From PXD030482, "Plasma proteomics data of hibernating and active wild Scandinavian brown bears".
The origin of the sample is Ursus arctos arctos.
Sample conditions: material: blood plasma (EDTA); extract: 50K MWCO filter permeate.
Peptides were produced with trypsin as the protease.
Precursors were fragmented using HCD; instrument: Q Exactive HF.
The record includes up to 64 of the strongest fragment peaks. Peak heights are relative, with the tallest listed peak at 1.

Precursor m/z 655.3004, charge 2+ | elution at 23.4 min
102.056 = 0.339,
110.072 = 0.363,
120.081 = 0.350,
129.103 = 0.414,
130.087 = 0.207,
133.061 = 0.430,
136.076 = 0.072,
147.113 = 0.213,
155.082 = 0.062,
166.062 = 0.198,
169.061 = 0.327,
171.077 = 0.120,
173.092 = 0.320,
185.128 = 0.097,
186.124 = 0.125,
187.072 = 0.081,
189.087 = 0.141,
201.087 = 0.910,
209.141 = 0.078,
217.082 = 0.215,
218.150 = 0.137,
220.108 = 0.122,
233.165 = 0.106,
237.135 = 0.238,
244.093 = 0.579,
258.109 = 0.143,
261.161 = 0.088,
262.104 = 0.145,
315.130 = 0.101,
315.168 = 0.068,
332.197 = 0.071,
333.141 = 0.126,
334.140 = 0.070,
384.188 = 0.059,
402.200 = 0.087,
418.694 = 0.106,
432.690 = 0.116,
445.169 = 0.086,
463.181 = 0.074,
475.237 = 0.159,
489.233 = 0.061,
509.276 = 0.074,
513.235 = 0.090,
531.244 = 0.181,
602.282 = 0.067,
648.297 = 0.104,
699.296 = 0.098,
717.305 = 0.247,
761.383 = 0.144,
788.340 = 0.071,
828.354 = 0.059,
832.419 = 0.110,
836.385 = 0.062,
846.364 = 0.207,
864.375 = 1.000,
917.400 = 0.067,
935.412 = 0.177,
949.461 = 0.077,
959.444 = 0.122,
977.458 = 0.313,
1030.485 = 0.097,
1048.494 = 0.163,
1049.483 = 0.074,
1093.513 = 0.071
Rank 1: TDGKEGEFIAEGG - 99%
Elemental formula: C55H84N14O23; Monoisotopic mass: 1308.5834 Da; Explained intensity: 69%; Bonds covered: 8 of 12; Peptide ends: one end was not made by the enzyme
Ions assigned: 102.056 is immonium E, 120.081 is immonium F, 133.061 is y2, 169.061 is int. EG-H2O, 173.092 is int. AE-CO, 185.128 is int. IA, 186.124 is int. GK, 187.072 is int. EG, 189.087 is a2, 201.087 is int. AE, 217.082 is b2, 233.165 is int. FI-CO, 244.093 is y3-H2O, 258.109 is int. AEG, 261.161 is int. FI, 262.104 is y3, 315.130 is y4-H2O, 315.168 is int. GKE, 332.197 is int. FIA, 333.141 is y4, 334.140 is int. GEF, 384.188 is b4-H2O, 402.200 is b4, 432.690 is b8(2+), 463.181 is int. EGEF, 489.233 is b9(2+), 513.235 is b5-H2O, 531.244 is b5, 699.296 is b7-H2O, 717.305 is b7, 836.385 is a8, 846.364 is b8-H2O, 864.375 is b8, 949.461 is a9, 959.444 is b9-H2O, 977.458 is b9, 1030.485 is b10-H2O, 1048.494 is b10, 1093.513 is y11